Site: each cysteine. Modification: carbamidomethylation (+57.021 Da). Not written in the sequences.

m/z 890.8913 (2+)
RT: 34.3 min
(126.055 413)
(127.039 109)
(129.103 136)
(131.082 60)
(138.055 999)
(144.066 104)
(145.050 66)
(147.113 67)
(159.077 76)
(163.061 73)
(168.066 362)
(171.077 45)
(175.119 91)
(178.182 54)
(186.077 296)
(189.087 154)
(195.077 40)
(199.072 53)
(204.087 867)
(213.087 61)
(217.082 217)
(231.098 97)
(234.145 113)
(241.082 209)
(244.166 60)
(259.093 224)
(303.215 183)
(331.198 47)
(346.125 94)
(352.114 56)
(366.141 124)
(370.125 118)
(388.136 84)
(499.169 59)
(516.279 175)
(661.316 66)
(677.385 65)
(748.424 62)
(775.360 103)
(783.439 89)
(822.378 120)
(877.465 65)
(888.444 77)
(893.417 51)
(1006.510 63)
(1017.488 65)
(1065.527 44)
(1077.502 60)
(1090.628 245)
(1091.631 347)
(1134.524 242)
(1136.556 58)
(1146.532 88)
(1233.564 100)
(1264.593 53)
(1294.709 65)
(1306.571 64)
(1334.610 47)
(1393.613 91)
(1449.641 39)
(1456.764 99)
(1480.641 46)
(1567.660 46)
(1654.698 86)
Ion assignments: 259.093 is b2 | 241.082 is b2-H2O | 129.103 is y1-H2O | 370.125 is b3-H2O | 234.145 is y2 | 231.098 is a2 | 388.136 is b3 | 147.113 is y1 | 677.385 is y6 | 877.465 is y8 | 1006.510 is y9 | 748.424 is y7 | 499.169 is b4-H2O | 1264.593 is y11
Top hit: EEEEEEEEASKEVSK [confident, 99%]
Chemical formula: C71H113N17O36; Calculated mass: 1779.7534 Da; Error: +8.2 ppm; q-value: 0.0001; Protein match: Alpha-internexin (Ina, P46660)

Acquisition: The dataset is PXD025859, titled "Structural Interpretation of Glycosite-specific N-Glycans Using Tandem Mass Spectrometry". The protein sample was treated with trypsin for digestion. Instrument used: Orbitrap Fusion Lumos. Fragmentation used: HCD.